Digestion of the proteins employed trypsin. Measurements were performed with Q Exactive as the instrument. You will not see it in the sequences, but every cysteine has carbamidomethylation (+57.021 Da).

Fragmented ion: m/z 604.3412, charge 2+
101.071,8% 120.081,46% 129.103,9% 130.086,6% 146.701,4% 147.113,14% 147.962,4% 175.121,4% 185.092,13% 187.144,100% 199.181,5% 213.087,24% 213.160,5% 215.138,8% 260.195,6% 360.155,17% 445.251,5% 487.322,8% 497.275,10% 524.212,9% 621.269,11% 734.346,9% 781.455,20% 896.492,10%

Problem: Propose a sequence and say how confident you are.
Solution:
1. TLPDFFNILK (high, 99%)

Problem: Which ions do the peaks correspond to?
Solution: 187.144 a2 | 120.081 immonium F | 213.087 internal PD | 781.455 y6 | 360.155 internal PDF | 147.113 y1 | 185.092 internal PD-CO | 621.269 internal PDFFN | 896.492 y7 | 497.275 y8^2+ | 129.103 y1-H2O | 524.212 internal DFFN | 734.346 internal PDFFNI | 487.322 y4 | 215.138 b2 | 130.086 y1-NH3 | 260.195 y2

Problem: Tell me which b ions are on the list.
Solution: b2.

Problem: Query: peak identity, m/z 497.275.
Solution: That's y8^2+ at m/z 497.275, in other words the last 8 residues (PDFFNILK), charge 2+.